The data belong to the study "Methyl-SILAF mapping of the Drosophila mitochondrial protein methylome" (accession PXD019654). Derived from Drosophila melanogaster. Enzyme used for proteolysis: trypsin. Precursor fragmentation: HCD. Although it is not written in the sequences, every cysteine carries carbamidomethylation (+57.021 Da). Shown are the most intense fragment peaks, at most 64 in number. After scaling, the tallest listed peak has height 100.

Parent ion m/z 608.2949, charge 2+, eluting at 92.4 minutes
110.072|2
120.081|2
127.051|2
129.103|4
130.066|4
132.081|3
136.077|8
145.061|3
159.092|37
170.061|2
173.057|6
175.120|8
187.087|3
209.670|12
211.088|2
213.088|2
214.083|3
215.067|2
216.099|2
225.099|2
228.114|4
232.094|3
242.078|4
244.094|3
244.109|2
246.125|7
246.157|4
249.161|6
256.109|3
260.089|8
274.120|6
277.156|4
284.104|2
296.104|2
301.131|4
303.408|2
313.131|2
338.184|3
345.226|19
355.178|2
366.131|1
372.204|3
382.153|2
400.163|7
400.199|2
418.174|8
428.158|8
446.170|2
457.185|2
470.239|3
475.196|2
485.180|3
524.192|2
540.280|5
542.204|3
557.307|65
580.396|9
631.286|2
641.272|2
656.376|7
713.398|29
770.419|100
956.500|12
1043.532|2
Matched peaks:
- 145.061: a2
- 159.092: imm W
- 173.057: b2
- 175.120: y1
- 213.088: internal PD
- 232.094: a3
- 242.078: b3-H2O
- 244.109: internal WG
- 246.125: internal SW-CO
- 246.157: y2
- 256.109: internal SW-H2O
- 260.089: b3
- 274.120: internal SW
- 301.131: internal WGG
- 345.226: y3
- 400.199: internal WGGV
- 418.174: a4
- 428.158: b4-H2O
- 446.170: b4
- 470.239: y9-NH3 2+
- 485.180: b5-H2O
- 540.280: y5-NH3
- 542.204: b6-H2O
- 557.307: y5
- 641.272: b7-H2O
- 656.376: y6
- 713.398: y7
- 770.419: y8
- 956.500: y9
- 1043.532: y10
ID: N(+0.98)GSWGGVPDVAR
ID confidence: 99%
Mods: deamidation on N1
Chemical formula: C52H78N16O18
Bond coverage: 9 of 11
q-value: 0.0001
Protein: Aconitate hydratase, mitochondrial (mAcon1, Q9VIE8)